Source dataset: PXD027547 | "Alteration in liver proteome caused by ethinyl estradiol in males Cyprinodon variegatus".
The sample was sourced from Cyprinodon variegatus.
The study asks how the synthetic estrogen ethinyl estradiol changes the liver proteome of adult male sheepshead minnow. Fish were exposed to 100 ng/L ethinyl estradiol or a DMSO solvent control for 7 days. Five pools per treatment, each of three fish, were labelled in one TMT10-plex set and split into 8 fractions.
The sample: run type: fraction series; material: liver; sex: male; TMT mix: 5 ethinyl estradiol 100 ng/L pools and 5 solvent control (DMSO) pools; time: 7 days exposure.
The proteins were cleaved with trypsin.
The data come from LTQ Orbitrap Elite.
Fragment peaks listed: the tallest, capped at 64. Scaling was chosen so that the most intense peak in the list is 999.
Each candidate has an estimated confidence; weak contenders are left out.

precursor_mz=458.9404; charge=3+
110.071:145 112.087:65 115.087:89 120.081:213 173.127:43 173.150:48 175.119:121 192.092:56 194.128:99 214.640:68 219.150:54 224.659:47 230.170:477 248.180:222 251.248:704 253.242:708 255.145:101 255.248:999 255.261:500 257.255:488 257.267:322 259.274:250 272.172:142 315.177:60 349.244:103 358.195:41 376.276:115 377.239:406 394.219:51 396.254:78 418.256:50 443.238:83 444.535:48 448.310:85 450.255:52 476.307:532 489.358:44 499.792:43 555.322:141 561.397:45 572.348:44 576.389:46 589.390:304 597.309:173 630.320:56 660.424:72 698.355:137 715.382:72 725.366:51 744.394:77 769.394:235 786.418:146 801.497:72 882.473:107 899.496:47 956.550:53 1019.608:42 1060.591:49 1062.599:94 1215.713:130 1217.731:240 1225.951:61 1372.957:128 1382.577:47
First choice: (tmt)-FVLATGERPR
Chance of being right: 99%
Monoisotopic mass: 1373.7982 Da
Matched intensity: 36%
Bonds covered: 7 of 9
From protein: thioredoxin-disulfide reductase (NADPH) (A0A3Q2C8C1)
Taxon: Cyprinodon variegatus
Assignments: imm(R-NH3) 112.09, imm(F) 120.08, y1 175.12, y3++ 214.64, whole tag 230.17, y2-NH3 255.15, y2 272.17, a1 349.24, y6++ 358.20, b1 377.24, a2 448.31, y8++ 450.26, b2 476.31, y9++ 499.79, a3 561.40, b3 589.39, y5-NH3 597.31, b4 660.42, y6-NH3 698.36, y6 715.38, y7-NH3 769.39, y7 786.42, y8-NH3 882.47, y8 899.50